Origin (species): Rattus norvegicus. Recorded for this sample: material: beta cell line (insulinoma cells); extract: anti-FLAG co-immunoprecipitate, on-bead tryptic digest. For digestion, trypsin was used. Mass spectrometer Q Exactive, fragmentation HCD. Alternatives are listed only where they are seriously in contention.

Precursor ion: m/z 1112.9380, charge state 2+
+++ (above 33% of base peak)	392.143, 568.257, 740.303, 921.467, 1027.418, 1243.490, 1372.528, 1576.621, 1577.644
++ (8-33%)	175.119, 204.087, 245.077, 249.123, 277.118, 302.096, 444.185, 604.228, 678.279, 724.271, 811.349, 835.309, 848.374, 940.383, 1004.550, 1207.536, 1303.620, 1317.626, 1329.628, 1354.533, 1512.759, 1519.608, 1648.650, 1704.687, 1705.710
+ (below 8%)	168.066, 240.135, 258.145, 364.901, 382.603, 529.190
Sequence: FEDEGAGFEESSEAGDYEEK
ID confidence: high
Competing matches: none close
Modified residues: none; Calculated monoisotopic mass: 2223.8604 Da; Error: +0.5 ppm; Protein match: Microtubule-associated protein 1B (Map1b, P15205); Position in protein: 919-938; Taxon: Rattus norvegicus; Measured neutral mass: 2223.861 Da; Residues whose order the peaks leave open: F1-E2, G5-A6, E10-S11, G15-D16, Y17-K20
Identified fragments: int ED = 245.077, a2 = 249.123, y2-H2O = 258.145, b2 = 277.118, int DEG = 302.096, b3 = 392.143, y4 = 568.257, y6 = 740.303, y7 = 811.349, y8 = 940.383, y9 = 1027.418, y11 = 1243.490, y12-H2O = 1354.533, y12 = 1372.528, y13 = 1519.608, y14 = 1576.621, y16 = 1704.687